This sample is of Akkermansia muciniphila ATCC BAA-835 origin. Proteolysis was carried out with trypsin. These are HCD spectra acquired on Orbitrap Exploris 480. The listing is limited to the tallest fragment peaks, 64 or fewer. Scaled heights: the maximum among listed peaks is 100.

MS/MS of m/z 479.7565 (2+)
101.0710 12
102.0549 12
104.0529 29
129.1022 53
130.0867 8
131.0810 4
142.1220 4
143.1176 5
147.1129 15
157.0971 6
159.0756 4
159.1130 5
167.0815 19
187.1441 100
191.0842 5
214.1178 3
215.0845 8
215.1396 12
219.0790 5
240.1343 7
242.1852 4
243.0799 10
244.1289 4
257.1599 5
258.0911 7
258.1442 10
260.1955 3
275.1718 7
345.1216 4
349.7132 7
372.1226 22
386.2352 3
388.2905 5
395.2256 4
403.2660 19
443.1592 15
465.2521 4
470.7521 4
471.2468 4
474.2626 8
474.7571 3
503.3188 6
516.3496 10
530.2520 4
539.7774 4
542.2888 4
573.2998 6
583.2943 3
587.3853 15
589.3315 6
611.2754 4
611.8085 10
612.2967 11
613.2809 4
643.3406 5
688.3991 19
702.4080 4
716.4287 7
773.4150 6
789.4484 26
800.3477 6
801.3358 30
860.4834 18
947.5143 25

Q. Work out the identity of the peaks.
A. {"y(1)": 147.11, "y(2)": 275.17, "y(3)": 403.27, "y(4)": 516.35, "y(5)": 587.39, "y(6)": 716.43, "b(2)": 243.08, "b(3)": 372.12, "b(4)": 443.16, "y(1)-18": 129.10, "y(1)-17": 130.09, "y(2)-18": 257.16, "y(2)-17": 258.14, "y(3)-17": 386.24, "y(6)-18^2+": 349.71, "a(2)": 215.08, "parent-18^2+": 470.75, "imm Q": 101.07, "imm E": 102.05, "imm M": 104.05}

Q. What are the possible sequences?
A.
1. (-17.03)-QMEAIKQK: 0.99
Likely co-fragmented peptide: TLGSMSATGQDKIK, 3+, precursor 479.59. Ions: b(2) 215.14, y(2) 260.20, y(3) 388.29, y(4) 503.32, y(6) 688.40, y(7) 789.45, y(8) 860.48, y(9) 947.51